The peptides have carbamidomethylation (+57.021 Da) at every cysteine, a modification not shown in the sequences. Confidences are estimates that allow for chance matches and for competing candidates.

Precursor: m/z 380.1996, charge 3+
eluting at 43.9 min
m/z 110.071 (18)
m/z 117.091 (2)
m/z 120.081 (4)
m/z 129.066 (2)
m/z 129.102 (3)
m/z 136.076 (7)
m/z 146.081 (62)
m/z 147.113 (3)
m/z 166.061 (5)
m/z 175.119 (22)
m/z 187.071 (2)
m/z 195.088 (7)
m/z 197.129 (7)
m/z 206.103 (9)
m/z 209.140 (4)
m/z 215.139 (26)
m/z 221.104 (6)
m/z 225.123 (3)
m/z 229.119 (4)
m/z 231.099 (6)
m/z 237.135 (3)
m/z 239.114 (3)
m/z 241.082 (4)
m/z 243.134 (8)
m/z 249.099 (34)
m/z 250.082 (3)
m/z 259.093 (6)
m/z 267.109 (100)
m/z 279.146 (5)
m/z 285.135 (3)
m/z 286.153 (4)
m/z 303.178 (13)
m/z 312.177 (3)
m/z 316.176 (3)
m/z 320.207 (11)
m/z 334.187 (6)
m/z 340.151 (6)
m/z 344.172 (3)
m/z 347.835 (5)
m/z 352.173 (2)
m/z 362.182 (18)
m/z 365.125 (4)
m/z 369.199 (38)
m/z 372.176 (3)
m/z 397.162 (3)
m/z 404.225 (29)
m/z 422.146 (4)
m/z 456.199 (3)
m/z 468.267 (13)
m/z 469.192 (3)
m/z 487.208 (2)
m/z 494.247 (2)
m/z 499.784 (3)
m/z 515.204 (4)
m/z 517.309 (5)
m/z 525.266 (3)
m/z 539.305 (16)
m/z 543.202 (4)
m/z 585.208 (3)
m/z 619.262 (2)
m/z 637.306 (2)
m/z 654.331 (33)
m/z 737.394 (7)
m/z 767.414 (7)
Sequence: LEEIDAVGHR
How sure: 99%
Other contenders: none close
Molecular formula: C48H79N15O17 | Calculated mass: 1137.5778 Da | Matched intensity: 31% | Backbone bonds with an ion: 8 of 9 | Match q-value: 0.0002 | Source protein: Acetate kinase (ackA, A0A857DHN5) | Protein positions: 82-91 | Neutral mass: 1137.577 Da | Order not shown by the fragments: L1-E2
Peak identities:
  175.119 y1
  312.177 y2
  369.199 y3
  468.267 y4
  539.305 y5
  654.331 y6
  767.414 y7
  243.134 b2
  372.176 b3
  352.173 y3-NH3
  637.306 y6-NH3
  225.123 b2-H2O
  215.139 a2
  110.071 imm(H)

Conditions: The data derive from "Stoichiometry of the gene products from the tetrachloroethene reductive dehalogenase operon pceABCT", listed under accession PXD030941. Source organism: Dehalobacter restrictus. Cell-free extracts and soluble and membrane fractions from cultures grown on H2 with tetrachloroethene were analysed by discovery shotgun proteomics. These runs guided peptide selection for a targeted, heavy-peptide quantification. The sample was digested using trypsin. Fragmentation was carried out by HCD, with Orbitrap Exploris 480 as the instrument.